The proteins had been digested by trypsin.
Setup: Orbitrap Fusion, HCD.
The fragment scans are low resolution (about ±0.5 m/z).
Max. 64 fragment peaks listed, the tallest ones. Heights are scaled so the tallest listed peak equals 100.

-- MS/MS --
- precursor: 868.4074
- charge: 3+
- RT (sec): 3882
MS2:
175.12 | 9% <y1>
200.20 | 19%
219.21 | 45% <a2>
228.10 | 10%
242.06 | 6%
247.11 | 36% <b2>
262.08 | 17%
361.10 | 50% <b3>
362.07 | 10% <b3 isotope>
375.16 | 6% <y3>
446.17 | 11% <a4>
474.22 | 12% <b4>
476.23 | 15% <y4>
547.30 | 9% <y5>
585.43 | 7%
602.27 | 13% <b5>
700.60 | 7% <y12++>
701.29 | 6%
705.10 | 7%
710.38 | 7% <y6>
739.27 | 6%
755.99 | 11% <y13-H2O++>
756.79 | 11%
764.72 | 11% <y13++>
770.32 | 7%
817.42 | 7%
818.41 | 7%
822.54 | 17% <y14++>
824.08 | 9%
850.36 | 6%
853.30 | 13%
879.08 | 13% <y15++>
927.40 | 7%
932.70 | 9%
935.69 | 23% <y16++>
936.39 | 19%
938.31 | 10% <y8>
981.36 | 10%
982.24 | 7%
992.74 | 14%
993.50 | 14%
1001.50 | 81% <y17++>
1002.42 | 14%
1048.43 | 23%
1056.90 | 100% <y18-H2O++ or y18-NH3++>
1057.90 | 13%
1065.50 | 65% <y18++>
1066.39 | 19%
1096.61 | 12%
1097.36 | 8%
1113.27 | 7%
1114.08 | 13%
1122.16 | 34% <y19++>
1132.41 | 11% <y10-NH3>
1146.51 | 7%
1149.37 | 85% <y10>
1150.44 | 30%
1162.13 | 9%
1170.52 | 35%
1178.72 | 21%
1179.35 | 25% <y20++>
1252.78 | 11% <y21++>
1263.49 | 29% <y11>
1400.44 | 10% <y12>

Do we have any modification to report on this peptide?
The answer is no.

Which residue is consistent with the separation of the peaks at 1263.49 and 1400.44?
A residue mass of 137.06, that of histidine (H), matches the observed gap of 136.95.

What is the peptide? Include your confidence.
VFNIQMNIDQHNPNNNYATAER
How sure: confident